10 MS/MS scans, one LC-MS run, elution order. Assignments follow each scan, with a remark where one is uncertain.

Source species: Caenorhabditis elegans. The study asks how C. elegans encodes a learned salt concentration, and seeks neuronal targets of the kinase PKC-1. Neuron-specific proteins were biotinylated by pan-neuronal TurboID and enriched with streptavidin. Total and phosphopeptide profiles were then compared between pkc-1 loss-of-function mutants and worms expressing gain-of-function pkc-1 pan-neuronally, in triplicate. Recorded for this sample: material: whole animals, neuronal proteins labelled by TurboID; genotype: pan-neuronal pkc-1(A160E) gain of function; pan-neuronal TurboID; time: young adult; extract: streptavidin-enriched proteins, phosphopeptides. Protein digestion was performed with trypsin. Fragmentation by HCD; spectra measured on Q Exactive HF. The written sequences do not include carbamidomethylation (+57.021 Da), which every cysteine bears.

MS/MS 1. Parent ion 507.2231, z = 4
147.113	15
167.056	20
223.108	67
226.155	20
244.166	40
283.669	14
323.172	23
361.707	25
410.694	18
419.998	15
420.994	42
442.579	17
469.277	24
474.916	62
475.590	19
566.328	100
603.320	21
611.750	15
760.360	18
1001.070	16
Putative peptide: SYS(ph)HEHDHHHLPPQPK
Confidence in the match: 40%
Competing matches: S(ph)YSHEHDHHHLPPQPK - 35%; SY(ph)SHEHDHHHLPPQPK - 15%
Measured neutral mass: 2024.863 Da
Matched peaks (top candidate):
147.11	y1+
223.11	a2+
226.16	y2-H2O+
244.17	y2+
283.67	y5++
323.17	internal-PPQ
469.28	y4+
566.33	y5+
603.32	y10++

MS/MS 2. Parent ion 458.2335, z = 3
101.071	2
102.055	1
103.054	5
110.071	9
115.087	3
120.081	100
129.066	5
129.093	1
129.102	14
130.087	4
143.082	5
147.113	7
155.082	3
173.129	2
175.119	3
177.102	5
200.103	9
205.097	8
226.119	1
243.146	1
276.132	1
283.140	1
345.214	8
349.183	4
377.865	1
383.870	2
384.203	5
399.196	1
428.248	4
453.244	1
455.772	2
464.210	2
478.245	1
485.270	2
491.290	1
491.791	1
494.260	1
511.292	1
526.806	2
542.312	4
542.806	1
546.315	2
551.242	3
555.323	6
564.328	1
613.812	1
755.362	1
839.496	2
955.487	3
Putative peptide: FGAAATVKTT(ph)PTK
Confidence in the match: 90%
Competing matches: FGAAATVKT(ph)TPTK - 10%
Measured neutral mass: 1371.679 Da
Stretches of unproven order: F1-G2, T6-V7, K8-T10, P11-T12
Matched peaks (top candidate):
101.07	internal-GA-CO
115.09	internal-AA-CO
120.08	immonium F
129.07	internal-GA
129.10	y1-H2O+
130.09	y1-NH3+
143.08	internal-AA
147.11	y1+
177.10	a2+
200.10	internal-GAA
205.10	b2+
276.13	b3+
345.21	y3+
428.25	y4-H3PO4+
478.25	y8++
564.33	y12-H3PO4++
755.36	y6+
955.49	y8+

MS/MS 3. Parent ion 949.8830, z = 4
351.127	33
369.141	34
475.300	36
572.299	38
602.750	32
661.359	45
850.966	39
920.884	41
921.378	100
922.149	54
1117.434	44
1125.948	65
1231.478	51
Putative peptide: KTLNDQETFCHEEEEDEDQTNSSSS(ph)DGEATKR
Confidence in the match: 20%
Competing matches: KTLNDQETFCHEEEEDEDQTNSSS(ph)SDGEATKR - 15%; KTLNDQETFCHEEEEDEDQTNSS(ph)SSDGEATKR - 10%; KTLNDQETFCHEEEEDEDQTNS(ph)SSSDGEATKR - 10%
Measured neutral mass: 3795.503 Da
Matched peaks (top candidate):
475.30	y4+
572.30	b5+
602.75	y11++
661.36	y6+
1117.43	y10+
1231.48	b20-NH3++

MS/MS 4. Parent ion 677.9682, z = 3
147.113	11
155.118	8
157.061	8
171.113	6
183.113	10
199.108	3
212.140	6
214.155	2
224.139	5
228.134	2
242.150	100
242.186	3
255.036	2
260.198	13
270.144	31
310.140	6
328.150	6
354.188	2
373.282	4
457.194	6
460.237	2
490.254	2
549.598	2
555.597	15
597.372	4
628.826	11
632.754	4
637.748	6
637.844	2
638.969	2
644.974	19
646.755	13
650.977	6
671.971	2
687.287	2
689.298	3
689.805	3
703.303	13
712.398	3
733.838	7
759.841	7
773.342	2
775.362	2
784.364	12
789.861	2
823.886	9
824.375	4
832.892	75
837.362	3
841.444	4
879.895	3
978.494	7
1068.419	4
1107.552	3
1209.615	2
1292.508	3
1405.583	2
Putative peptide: SS(ph)IPTEETEHEDSHLIK
Confidence in the match: 55%
Competing matches: S(ph)SIPTEETEHEDSHLIK - 45%
Measured neutral mass: 2030.883 Da
Matched peaks (top candidate):
147.11	y1+
157.06	b2-H3PO4+
171.11	internal-PT-CO
199.11	internal-PT
242.19	y2-H2O+
255.04	b2+
260.20	y2+
270.14	b3-H3PO4+
310.14	internal-PTE-H2O
328.15	internal-PTE
373.28	y3+
457.19	internal-PTEE
555.60	y14+++
597.37	y5+
671.97	precursor-H2O+++
687.29	internal-PTEETE
712.40	y6+
733.84	y12++
775.36	y13-H2O++
784.36	y13++
823.89	y14-H2O++
824.38	y14-NH3++
832.89	y14++
841.44	y7+
978.49	y8+
1107.55	y9+

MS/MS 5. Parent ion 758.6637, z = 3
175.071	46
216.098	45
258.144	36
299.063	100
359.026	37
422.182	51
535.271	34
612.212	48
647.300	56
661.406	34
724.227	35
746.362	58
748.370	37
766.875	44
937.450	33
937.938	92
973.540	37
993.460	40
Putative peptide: SSQGS(ph)SQESDDIVKVENEQK
Confidence in the match: 55%
Competing matches: SSQGSS(ph)QESDDIVKVENEQK - 30%
Measured neutral mass: 2272.969 Da
Matched peaks (top candidate):
175.07	b2+
216.10	internal-SQ
258.14	y2-NH3+
647.30	y5+
724.23	b7-H2O+
746.36	y6+
766.88	y13++
937.45	y17-H3PO4++
973.54	y8+

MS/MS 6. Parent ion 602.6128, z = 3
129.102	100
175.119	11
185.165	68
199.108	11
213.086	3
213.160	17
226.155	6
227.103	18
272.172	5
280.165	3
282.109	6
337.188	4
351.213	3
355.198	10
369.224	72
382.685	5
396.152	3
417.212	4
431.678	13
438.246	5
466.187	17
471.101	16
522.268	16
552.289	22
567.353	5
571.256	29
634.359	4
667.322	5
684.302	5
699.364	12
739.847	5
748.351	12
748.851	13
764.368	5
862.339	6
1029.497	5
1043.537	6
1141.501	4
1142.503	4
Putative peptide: VIKPEPLS(ph)PDNS(ph)PPR
Confidence in the match: 99%
Measured neutral mass: 1804.817 Da
Stretches of unproven order: V1-I2, K3-E5, P6-S8, P9-S12
Matched peaks:
175.12	y1+
185.17	a2+
199.11	internal-PE-CO
213.09	internal-PD
213.16	b2+
226.16	internal-KP
227.10	internal-PE
272.17	y2+
337.19	internal-KPE-H2O
351.21	y3-H2O+
355.20	internal-KPE
369.22	y3+
382.69	y7-H3PO4++
431.68	y7++
438.25	y4-H3PO4+
466.19	y8-H3PO4++
552.29	y5-H3PO4+
567.35	b5+
571.26	y10-H3PO4++
667.32	y6-H3PO4+
684.30	y12-H3PO4++
748.35	y13-H3PO4++
748.85	y13-H3PO4++ isotope
764.37	y7-H3PO4+
862.34	y7+
1141.50	y10-H3PO4+
1142.50	y10-H3PO4+ isotope

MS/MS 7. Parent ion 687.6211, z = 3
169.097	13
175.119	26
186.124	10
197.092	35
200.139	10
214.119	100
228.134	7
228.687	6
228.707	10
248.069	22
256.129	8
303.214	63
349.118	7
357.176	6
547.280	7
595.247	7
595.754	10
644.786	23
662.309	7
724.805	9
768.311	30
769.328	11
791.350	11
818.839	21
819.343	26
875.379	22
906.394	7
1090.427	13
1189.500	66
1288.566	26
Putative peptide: VNLTSCVVS(ph)DDEDEDKR
Confidence in the match: 99%
Measured neutral mass: 2059.841 Da
Stretches of unproven order: V1-N2, L3-D11, E14-D15
Matched peaks:
175.12	y1+
186.12	a2+
197.09	b2-NH3+
200.14	internal-NL-CO
214.12	b2+
228.13	internal-NL
248.07	internal-SC
303.21	y2+
349.12	internal-TSC
547.28	y4+
595.25	y10-H3PO4++
644.79	y11-H3PO4++
662.31	y5+
724.81	y12-H3PO4++
768.31	y13-H3PO4++
791.35	y6+
818.84	y14-H3PO4++
819.34	y14-H3PO4++ isotope
875.38	y15-H3PO4++
1090.43	y9-H3PO4+
1189.50	y10-H3PO4+
1288.57	y11-H3PO4+

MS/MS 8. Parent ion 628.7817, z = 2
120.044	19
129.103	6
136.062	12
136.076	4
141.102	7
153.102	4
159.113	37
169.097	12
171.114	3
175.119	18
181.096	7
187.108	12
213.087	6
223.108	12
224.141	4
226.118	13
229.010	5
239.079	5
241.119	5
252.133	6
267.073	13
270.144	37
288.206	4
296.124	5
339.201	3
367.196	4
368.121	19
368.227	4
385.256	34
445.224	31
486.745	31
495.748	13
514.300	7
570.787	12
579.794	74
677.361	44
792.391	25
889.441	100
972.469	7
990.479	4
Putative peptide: S(ph)VTPDYEPLR
Confidence in the match: 85%
Competing matches: SVT(ph)PDYEPLR - 10%
Measured neutral mass: 1255.549 Da
Stretches of unproven order: S1-V2
Matched peaks (top candidate):
136.08	immonium Y
169.10	b2-H3PO4+
175.12	y1+
213.09	internal-PD
239.08	a2+
267.07	b2+
270.14	b3-H3PO4+
288.21	y2+
367.20	b4-H3PO4+
368.12	b3+
368.23	y3-NH3+
385.26	y3+
445.22	y7++
486.75	y8-H2O++
495.75	y8++
514.30	y4+
579.79	precursor-H3PO4++
677.36	y5+
792.39	y6+
889.44	y7+
972.47	y8-H2O+
990.48	y8+

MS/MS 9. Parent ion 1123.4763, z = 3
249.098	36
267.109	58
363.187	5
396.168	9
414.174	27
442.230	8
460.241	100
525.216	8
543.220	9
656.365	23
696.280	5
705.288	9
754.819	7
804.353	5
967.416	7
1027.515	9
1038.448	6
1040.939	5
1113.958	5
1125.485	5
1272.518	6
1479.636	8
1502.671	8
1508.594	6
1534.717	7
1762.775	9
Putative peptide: EHFELEDDQEHVVESQEYSASGS(ph)PVPSEK
Confidence in the match: 80%
Competing matches: EHFELEDDQEHVVESQEYSAS(ph)GSPVPSEK - 15%
Measured neutral mass: 3367.407 Da
Matched peaks (top candidate):
249.10	b2-H2O+
267.11	b2+
363.19	y3+
396.17	b3-H2O+
414.17	b3+
442.23	y4-H2O+
460.24	y4+
525.22	b4-H2O+
543.22	b4+
656.37	y6+
696.28	b11-H2O++
705.29	b11++
754.82	b12++
804.35	b13++
967.42	y9+
1027.52	y11-H3PO4+
1038.45	y10+
1040.94	b17++
1113.96	b18-NH3++
1125.49	y11+
1272.52	b10+
1502.67	y27-H3PO4++
1534.72	y15-H3PO4+

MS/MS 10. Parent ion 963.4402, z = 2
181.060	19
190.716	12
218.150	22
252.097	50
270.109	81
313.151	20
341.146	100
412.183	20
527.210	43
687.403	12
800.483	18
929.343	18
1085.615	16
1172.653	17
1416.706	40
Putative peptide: (ac)-S(ph)SAAADESDAVLENLIAK
Confidence in the match: 55%
Competing matches: (ac)-SS(ph)AAADESDAVLENLIAK - 40%
Measured neutral mass: 1924.866 Da
Matched peaks (top candidate):
218.15	y2+
270.11	b3-H3PO4+
341.15	b4-H3PO4+
412.18	b5-H3PO4+
527.21	b6-H3PO4+
687.40	y6+
800.48	y7+
929.34	b10-H3PO4+
1085.62	y10+
1172.65	y11+
1416.71	y13+